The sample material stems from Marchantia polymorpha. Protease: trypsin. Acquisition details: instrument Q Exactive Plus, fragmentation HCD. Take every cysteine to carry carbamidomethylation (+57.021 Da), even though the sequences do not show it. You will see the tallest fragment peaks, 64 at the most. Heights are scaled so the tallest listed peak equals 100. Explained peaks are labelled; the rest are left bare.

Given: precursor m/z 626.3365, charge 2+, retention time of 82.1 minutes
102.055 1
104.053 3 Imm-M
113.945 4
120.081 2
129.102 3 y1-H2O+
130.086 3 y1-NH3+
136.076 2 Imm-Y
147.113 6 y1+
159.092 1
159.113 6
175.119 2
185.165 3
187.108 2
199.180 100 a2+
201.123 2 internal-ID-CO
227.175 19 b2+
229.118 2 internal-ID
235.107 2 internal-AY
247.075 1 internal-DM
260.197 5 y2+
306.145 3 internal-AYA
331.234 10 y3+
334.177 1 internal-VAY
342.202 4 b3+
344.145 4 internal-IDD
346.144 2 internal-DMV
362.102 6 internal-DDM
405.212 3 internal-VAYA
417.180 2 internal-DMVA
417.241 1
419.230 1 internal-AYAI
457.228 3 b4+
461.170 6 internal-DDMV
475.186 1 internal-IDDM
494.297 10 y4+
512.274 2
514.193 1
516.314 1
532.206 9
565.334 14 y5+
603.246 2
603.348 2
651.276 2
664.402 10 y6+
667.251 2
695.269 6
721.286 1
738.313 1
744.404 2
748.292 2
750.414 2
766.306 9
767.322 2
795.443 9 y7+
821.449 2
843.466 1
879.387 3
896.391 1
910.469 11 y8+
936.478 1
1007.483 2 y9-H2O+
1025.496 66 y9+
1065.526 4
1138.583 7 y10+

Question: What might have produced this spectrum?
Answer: LIDDMVAYAIK
Reliability: 0.99
Not ruled out: none close

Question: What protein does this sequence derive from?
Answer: isocitrate dehydrogenase (NADP(+)) (AXG93_4242s1020, A0A176VVJ8), residues 395 to 405 (not unique: other genes encoding it, 1).

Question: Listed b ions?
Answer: b2, b3 and b4.